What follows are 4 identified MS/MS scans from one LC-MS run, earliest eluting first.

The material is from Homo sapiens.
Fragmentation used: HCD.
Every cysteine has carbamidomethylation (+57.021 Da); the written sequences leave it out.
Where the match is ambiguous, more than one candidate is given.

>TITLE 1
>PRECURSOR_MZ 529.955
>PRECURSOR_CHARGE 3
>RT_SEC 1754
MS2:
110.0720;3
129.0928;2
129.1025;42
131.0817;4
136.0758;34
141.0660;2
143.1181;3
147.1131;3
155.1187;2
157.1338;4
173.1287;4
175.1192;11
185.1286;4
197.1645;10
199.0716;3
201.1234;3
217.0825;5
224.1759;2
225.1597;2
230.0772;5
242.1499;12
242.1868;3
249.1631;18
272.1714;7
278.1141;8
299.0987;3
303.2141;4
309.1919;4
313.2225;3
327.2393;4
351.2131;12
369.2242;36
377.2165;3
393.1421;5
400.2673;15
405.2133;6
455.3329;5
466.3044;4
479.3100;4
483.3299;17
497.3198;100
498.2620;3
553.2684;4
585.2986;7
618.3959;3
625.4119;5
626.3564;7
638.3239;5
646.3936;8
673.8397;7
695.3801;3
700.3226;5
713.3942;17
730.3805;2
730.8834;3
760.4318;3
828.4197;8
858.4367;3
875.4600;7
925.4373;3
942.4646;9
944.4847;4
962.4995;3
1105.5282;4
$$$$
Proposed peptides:
1. KIAGLYNDSEPPRK, probability 99%
From protein: SAGA-associated factor 29 (SGF29, Q96ES7); Position in protein: 99-112; Organism: Homo sapiens
Interpreted peaks:
  129.1025 y1-H2O
  136.0758 immonium Y
  147.1131 y1
  157.1338 internal IA-CO
  185.1286 internal IA
  199.0716 internal SE-H2O
  217.0825 internal SE
  224.1759 b2-H2O
  225.1597 b2-NH3
  230.0772 internal ND
  242.1499 internal IAG
  242.1868 b2
  249.1631 y4++
  278.1141 internal YN
  303.2141 y2
  313.2225 b3
  351.2131 internal PPR
  393.1421 internal YND
  400.2673 y3
  405.2133 internal AGLY
  455.3329 a5
  466.3044 b5-NH3
  479.3100 y4-H2O
  483.3299 b5
  497.3198 y4
  553.2684 y9++
  618.3959 a6
  626.3564 y5
  638.3239 y11++
  646.3936 b6
  673.8397 y12++
  695.3801 y6-H2O
  713.3942 y6
  730.3805 y13++
  730.8834 y13++ isotope
  760.4318 b7
  828.4197 y7
  858.4367 b8-NH3
  875.4600 b8
  925.4373 y8-NH3
  942.4646 y8
  944.4847 b9-H2O
  962.4995 b9
  1105.5282 y9

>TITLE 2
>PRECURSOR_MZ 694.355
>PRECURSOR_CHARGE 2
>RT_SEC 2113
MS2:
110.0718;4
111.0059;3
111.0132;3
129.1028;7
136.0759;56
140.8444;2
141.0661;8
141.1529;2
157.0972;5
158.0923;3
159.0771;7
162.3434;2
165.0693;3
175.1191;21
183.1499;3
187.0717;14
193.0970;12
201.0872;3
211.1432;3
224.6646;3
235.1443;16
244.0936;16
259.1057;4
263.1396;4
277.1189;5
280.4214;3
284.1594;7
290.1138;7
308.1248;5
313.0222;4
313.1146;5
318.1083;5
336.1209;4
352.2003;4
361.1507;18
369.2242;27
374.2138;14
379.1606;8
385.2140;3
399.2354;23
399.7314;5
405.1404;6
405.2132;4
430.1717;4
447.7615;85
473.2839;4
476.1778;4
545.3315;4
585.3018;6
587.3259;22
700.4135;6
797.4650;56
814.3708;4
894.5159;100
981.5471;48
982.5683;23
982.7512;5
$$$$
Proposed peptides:
1. ADGYSPPLNVAQR, probability 99%
From protein: SAGA-associated factor 29 (SGF29, Q96ES7); Position in protein: 270-282; Organism: Homo sapiens
Interpreted peaks:
  136.0759 immonium Y
  158.0923 y1-NH3
  159.0771 a2
  175.1191 y1
  183.1499 internal PL-CO
  187.0717 b2
  211.1432 internal PL
  244.0936 b3
  290.1138 internal GYS-H2O
  308.1248 internal GYS
  336.1209 internal DGY
  374.2138 y3
  399.2354 y7++
  447.7615 y8++
  473.2839 y4
  476.1778 b5-H2O
  587.3259 y5
  700.4135 y6
  797.4650 y7
  894.5159 y8
  981.5471 y9

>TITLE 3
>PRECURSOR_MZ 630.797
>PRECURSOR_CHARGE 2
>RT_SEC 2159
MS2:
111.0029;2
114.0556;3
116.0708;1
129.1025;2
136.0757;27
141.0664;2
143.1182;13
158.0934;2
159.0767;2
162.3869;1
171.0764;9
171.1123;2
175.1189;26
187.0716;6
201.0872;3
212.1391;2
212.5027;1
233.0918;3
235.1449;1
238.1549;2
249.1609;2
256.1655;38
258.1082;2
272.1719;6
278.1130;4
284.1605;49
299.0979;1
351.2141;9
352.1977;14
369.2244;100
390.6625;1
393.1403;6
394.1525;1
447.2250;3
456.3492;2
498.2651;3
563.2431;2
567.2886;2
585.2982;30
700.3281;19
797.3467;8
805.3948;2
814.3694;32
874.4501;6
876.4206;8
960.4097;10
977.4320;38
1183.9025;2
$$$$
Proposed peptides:
1. (+42.01)-AGLYNDSEPPR, probability 99%
From protein: SAGA-associated factor 29 (SGF29, Q96ES7); Position in protein: 101-111; Organism: Homo sapiens
Interpreted peaks:
  114.0556 b1
  136.0757 immonium Y
  143.1182 internal GL-CO
  158.0934 y1-NH3
  171.0764 b2
  171.1123 internal GL
  175.1189 y1
  256.1655 a3
  272.1719 y2
  278.1130 internal YN
  284.1605 b3
  351.2141 y3-H2O
  352.1977 y3-NH3
  369.2244 y3
  393.1403 internal YND
  447.2250 b4
  498.2651 y4
  567.2886 y5-H2O
  585.2982 y5
  700.3281 y6
  797.3467 y7-NH3
  814.3694 y7
  960.4097 y8-NH3
  977.4320 y8

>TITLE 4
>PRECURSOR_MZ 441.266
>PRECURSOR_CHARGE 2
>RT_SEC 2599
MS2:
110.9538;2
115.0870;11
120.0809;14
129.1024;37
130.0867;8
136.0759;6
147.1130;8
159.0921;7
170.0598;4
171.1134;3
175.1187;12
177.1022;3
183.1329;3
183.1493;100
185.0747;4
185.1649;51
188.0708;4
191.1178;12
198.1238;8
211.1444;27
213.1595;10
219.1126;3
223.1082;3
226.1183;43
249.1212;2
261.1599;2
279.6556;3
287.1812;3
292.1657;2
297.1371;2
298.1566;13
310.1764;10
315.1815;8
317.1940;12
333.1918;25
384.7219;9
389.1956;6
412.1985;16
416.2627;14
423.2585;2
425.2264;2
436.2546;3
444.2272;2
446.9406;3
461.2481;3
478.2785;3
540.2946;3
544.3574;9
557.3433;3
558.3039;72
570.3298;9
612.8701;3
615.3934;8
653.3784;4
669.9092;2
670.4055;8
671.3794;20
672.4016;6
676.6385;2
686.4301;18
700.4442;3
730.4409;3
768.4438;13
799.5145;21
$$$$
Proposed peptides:
1. IPLPQWK, probability 99%
From protein: SAGA-associated factor 29 (SGF29, Q96ES7); Position in protein: 211-217; Organism: Homo sapiens
Interpreted peaks:
  129.1024 y1-H2O
  130.0867 y1-NH3
  147.1130 y1
  159.0921 immonium W
  183.1493 a2
  198.1238 internal PQ-CO
  211.1444 b2
  226.1183 internal PQ
  279.6556 y4++
  315.1815 y2-H2O
  333.1918 y2
  384.7219 y6++
  412.1985 internal PQW
  436.2546 internal PLPQ
  444.2272 y3-NH3
  461.2481 y3
  540.2946 y4-H2O
  558.3039 y4
  768.4438 y6